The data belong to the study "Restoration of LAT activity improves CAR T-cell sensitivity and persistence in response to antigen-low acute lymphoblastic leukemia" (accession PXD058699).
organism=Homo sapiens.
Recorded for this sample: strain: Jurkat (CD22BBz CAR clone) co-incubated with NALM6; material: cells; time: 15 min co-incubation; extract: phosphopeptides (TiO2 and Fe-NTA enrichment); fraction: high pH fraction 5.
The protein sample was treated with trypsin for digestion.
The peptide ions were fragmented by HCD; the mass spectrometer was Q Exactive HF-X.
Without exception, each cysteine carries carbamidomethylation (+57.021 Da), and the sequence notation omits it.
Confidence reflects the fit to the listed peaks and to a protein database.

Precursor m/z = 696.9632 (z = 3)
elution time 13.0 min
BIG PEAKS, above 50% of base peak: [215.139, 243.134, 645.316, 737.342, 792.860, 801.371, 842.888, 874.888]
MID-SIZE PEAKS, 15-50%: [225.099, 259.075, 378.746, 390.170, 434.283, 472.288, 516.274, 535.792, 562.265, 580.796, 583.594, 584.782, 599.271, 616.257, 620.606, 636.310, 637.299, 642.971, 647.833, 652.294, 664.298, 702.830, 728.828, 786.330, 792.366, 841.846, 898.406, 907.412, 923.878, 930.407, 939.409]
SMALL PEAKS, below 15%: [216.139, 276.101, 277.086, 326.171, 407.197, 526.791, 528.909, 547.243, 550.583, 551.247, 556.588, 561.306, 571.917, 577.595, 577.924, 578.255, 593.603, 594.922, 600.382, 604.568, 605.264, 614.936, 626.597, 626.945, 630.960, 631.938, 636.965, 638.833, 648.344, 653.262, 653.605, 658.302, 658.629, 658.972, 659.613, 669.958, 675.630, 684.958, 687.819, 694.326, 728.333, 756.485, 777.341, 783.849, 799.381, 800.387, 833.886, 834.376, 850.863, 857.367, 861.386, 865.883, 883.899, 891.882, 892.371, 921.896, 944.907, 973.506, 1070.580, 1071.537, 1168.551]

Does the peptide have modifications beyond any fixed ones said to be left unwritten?
Yes. Modification list: oxidation on M3 and phosphorylation on S5.

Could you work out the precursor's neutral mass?
2087.868 Da, from (m/z − 1.00728) × 3.

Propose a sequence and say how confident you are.
LEM(ox)QS(ph)DEECDRKPLSR
Probability correct: 0.99

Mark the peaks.
215.139 -> a(2), 243.134 -> b(2), 259.075 -> internal EM(ox)-H2O, 276.101 -> internal M(ox)Q, 277.086 -> internal EM(ox), 326.171 -> b(3)-CH4SO, 378.746 -> y(6)++, 390.170 -> b(3), 472.288 -> y(4), 516.274 -> y(8)++, 580.796 -> y(9)++, 600.382 -> y(5), 616.257 -> y(14)+++, 636.310 -> y(10)-H2O++, 645.316 -> y(10)++, 664.298 -> prec-H3PO4+++, 675.630 -> prec-CH4SO+++, 702.830 -> y(11)++, 737.342 -> y(12)-H3PO4++, 756.485 -> y(6), 786.330 -> y(12)++, 801.371 -> y(13)-H3PO4++, 841.846 -> y(13)-NH3++, 874.888 -> y(14)-H3PO4++, 891.882 -> y(14)-CH4SO++, 923.878 -> y(14)++, 939.409 -> y(15)-H3PO4++